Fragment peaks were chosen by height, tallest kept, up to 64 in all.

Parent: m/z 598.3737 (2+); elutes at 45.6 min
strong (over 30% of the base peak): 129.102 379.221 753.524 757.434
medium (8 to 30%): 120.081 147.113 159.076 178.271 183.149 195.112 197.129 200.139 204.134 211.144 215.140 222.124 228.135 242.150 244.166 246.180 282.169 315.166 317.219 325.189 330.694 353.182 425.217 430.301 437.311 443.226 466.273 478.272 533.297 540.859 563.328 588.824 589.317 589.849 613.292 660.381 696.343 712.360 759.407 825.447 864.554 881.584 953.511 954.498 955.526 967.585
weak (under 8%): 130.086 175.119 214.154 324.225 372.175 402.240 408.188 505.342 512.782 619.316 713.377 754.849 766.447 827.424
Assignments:
ion	m/z
y1	147.113
y2	204.134
y3	317.219
y4	430.301
y7	753.524
y8	881.584
y9(2+)	505.342
y10(2+)	540.859
b3	315.166
b4	443.226
b7	766.447
y1-H2O	129.102
y1-NH3	130.086
y8-NH3	864.554
b4-H2O	425.217
a2	159.076
internal PLLI	437.311
Match: DAKQPLLIIGK 99%
PTMs: none
Molecular formula: C55H98N14O15
Theoretical neutral mass: 1194.7336 Da
Precursor mass error: -0.6 ppm
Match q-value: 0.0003
Protein's organism: Mus musculus
Observed mass: 1194.733 Da
Stretches of unproven order: P5-L7

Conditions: Species: Mus musculus. Sample conditions: material: liver; time: adult; extract: 80S ribosome (monosome) proteins. Proteolysis was carried out with trypsin. Precursors were fragmented using HCD; instrument: Orbitrap Fusion Lumos.